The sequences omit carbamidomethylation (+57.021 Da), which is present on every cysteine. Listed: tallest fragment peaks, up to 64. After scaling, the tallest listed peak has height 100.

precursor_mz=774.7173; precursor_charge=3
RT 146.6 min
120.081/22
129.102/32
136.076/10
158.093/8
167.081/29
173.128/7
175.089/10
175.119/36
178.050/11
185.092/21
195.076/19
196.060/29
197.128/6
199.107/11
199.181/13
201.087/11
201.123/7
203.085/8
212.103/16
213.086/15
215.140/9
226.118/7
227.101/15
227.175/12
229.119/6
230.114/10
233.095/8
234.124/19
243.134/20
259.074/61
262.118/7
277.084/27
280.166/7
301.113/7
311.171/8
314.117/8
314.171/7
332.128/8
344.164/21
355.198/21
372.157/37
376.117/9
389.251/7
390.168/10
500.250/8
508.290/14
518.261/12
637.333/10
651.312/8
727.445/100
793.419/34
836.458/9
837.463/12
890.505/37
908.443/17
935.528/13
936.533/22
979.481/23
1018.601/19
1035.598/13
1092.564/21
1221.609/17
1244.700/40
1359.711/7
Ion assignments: 175.119 y(1) +R; 389.251 y(3) +TI; 727.445 y(6) +PQL; 890.505 y(7) +Y; 1018.601 y(8) +K; 1244.700 y(10) +PE; 1359.711 y(11) +D; 277.084 b(2) +EM[Oxidation]; 390.168 b(3) +L; 158.093 y(1)-NH3; 213.086 b(2)-CH4SO; 259.074 b(2)-H2O; 372.157 b(3)-H2O; 314.117 internal EAM-H2O; 314.171 internal LEA; 332.128 internal EAM; 355.198 internal PEK; 376.117 internal MED; 518.261 internal PEKY; 136.076 Y immonium
Top hit: EM[Oxidation]LLEAMEDPEKYPQLTIR, very strong
Calculated monoisotopic mass: 2321.1283 Da | Precursor error: +0.8 ppm | Matched intensity: 43% | Protein: Formate acetyltransferase (pflB, B4EV98) | Residues: 714-732 | Protein's organism: Proteus mirabilis | Observed mass: 2321.130 Da

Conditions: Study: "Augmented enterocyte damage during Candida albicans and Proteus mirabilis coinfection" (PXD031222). The study covers Candida albicans and Proteus mirabilis HI4320. Sample conditions: strain: HI4320; medium: KBM cell culture medium; treatment: none (unconditioned medium); time: 5 h. Protease for the digest: trypsin. Measurements were performed with Q Exactive HF as the instrument.